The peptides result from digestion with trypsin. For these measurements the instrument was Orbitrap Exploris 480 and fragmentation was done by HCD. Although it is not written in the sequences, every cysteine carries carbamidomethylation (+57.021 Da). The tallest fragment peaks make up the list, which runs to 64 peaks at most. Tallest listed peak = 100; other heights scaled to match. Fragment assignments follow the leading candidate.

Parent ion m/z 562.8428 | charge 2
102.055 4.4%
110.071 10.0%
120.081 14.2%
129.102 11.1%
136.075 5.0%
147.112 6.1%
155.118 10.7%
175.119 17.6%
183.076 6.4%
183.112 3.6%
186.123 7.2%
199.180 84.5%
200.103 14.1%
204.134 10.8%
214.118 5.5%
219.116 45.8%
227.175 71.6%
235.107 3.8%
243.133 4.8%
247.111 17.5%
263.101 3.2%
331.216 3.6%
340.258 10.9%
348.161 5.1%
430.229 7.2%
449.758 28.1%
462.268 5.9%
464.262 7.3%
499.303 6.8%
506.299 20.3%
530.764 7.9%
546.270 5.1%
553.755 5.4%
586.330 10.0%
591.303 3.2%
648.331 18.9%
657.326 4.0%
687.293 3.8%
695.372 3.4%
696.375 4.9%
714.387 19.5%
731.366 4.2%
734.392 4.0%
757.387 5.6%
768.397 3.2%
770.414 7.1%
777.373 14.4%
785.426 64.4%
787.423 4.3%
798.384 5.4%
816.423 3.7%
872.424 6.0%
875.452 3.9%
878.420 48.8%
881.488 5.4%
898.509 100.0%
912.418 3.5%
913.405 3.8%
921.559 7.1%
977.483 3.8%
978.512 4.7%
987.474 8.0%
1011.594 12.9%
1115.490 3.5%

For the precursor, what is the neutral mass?
Multiplying (m/z − 1.00728) by 2 gives a neutral mass of 1123.671 Da.

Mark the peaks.
147.112 -> y1 +K, 204.134 -> y2 +G, 430.229 -> y4 +PE, 586.330 -> y5 +R, 714.387 -> y6 +Q, 785.426 -> y7 +A, 898.509 -> y8 +L, 449.758 -> y8^2+, 1011.594 -> y9 +L, 506.299 -> y9^2+, 227.175 -> b2 +IL, 340.258 -> b3 +L, 921.559 -> b8, 129.102 -> y1-H2O, 186.123 -> y2-H2O, 696.375 -> y6-H2O, 768.397 -> y7-NH3, 881.488 -> y8-NH3, 199.180 -> a2, 200.103 -> internal AQ, 102.055 -> Imm-E

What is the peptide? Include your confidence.
ILLAQRPEGK - high, 99%
Further peaks fit a co-eluting peptide: M[+15.9949]VTEGESSLR (2+), giving 175.119 -> y1, 247.111 -> b2, 348.161 -> b3, 462.268 -> y4, 648.331 -> y6, 777.373 -> y7, 878.420 -> y8, 977.483 -> y9